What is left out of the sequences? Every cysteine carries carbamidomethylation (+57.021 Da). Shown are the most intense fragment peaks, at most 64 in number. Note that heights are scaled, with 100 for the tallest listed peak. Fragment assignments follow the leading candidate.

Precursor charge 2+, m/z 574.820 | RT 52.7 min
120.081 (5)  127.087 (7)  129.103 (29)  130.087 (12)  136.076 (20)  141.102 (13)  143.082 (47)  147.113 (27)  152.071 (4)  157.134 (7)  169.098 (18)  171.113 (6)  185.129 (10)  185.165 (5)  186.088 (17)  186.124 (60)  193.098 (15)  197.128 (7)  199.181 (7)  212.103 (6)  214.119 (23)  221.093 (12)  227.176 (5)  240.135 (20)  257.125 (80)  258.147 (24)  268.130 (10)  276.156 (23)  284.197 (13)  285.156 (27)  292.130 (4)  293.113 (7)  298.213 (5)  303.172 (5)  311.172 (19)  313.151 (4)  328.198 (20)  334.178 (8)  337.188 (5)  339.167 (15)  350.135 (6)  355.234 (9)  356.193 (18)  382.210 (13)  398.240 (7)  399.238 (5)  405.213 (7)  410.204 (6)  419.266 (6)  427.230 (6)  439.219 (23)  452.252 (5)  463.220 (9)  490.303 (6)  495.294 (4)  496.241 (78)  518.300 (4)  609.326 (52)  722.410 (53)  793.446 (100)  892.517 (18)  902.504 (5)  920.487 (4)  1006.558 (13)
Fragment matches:
147.11,y1 +K
276.16,y2 +E
439.22,y3 +Y
496.24,y4 +G
609.33,y5 +I
722.41,y6 +L
793.45,y7 +A
892.52,y8 +V
1006.56,y9 +N
143.08,b2 +AA
257.13,b3 +N
356.19,b4 +V
427.23,b5 +A
129.10,y1-H2O
130.09,y1-NH3
258.15,y2-H2O
339.17,b4-NH3
410.20,b5-NH3
328.20,a4
399.24,a5
157.13,internal-AL-CO
171.11,internal-VA
185.13,internal-AL
186.09,internal-AN
186.12,internal-NV-CO
193.10,internal-GY-CO
199.18,internal-LI-CO
214.12,internal-NV
221.09,internal-GY
227.18,internal-LI
284.20,internal-VAL
285.16,internal-ANV
293.11,internal-YE
298.21,internal-ALI
334.18,internal-IGY
350.14,internal-GYE
355.23,internal-ALIG
398.24,internal-NVAL
463.22,internal-IGYE
136.08,Imm-Y
Sequence: AANVALIGYEK (confidence 99%)
PTMs: none
Elemental formula: C52H85N13O16
Calculated mass: 1147.6237 Da
Share of listed intensity explained: 83%
Backbone bonds with an ion: 9 of 10
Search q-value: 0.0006
Neutral mass: 1147.625 Da

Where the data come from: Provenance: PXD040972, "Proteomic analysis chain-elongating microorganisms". Recorded for this sample: organism: Clostridium kluyveri-dominated enrichment culture; material: cell pellet; medium: mineral medium. Digestion: trypsin. Which instrument and fragmentation? Q Exactive and HCD.